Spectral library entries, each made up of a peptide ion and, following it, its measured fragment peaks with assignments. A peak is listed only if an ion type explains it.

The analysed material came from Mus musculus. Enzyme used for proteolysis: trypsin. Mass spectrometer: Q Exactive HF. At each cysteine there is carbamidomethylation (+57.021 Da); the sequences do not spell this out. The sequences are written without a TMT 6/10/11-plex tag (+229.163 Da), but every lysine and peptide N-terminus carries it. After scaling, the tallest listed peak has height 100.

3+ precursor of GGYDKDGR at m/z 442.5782
136.076 11 <imm(Y)>
158.092 16 <y1-NH3>
175.119 17 <y1>
215.114 6 <y2-NH3>
230.170 100 <cleaved tag>
232.140 62 <y2>
287.192 3 <b1>
344.213 9 <b2>
352.716 4 <y4++>
479.284 4 <a3>
490.286 3 <b5++>
507.276 7 <b3>
547.797 9 <b6++>
622.303 17 <b4>
Confidence: confident

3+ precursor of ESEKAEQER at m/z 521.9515
158.092 17 <y1-NH3>
175.119 62 <y1>
230.170 100 <cleaved tag>
331.218 5 <a1>
359.213 20 <b1>
418.251 5 <a2>
432.220 7 <y3>
446.245 6 <b2>
466.777 27 <b4++>
495.284 5 <y6++>
502.294 14 <b5++>
566.816 21 <b6++>
575.287 8 <b3>
630.845 7 <b7++>
632.300 6 <y5>
645.373 6 <internal SEKA>
Confidence: confident

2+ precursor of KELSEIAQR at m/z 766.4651
158.093 10 <y1-NH3>
175.119 54 <y1>
230.170 100 <cleaved tag>
286.151 9 <y2-NH3>
303.177 6 <y2>
357.188 6 <y3-NH3>
374.215 8 <y3>
458.797 15 <b4++>
487.298 36 <y4>
523.318 91 <b5++>
579.860 33 <b6++>
587.428 22 <b1>
615.379 20 <b7++>
688.477 6 <a2>
703.373 10 <y6>
716.471 19 <b2>
757.457 6 <precursor-H2O++>
757.951 9 <precursor-NH3++>
816.458 22 <y7>
829.554 8 <b3>
916.587 12 <b4>
945.498 14 <y8>
1017.636 13 <a5>
1045.629 37 <b5>
1158.713 12 <b6>
1229.749 11 <b7>
Confidence: confident

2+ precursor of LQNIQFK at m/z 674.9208
120.081 12 <imm(F)>
230.170 100 <cleaved tag>
315.259 11 <a1>
343.254 15 <b1>
356.193 3 <internal QNI>
376.276 22 <y1>
443.318 3 <a2>
471.313 12 <b2>
523.344 15 <y2>
557.361 3 <a3>
585.356 18 <b3>
634.377 3 <y3-NH3>
651.402 8 <y3>
666.407 1 <precursor-NH3++>
670.445 7 <a4>
698.439 7 <b4>
764.486 3 <y4>
798.503 1 <a5>
826.498 8 <b5>
878.530 3 <y5>
Confidence: confident

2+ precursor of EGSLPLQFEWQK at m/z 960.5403
120.081 4 <imm(F)>
159.092 6 <imm(W)>
183.149 3 <internal LP-CO>
211.144 5 <internal LP>
230.170 100 <cleaved tag>
331.218 13 <a1>
339.203 11 <internal PLQ>
359.213 13 <b1>
376.276 27 <y1>
405.176 3 <internal QFE>
416.234 11 <b2>
475.271 19 <a3>
485.255 3 <b3-H2O>
503.266 57 <b3>
504.334 14 <y2>
588.356 31 <a4>
598.340 6 <b4-H2O>
616.350 27 <b4>
690.413 15 <y3>
713.405 4 <b5>
819.456 5 <y4>
826.487 5 <b6>
1101.615 4 <b8>
1304.720 5 <y8>
Confidence: probable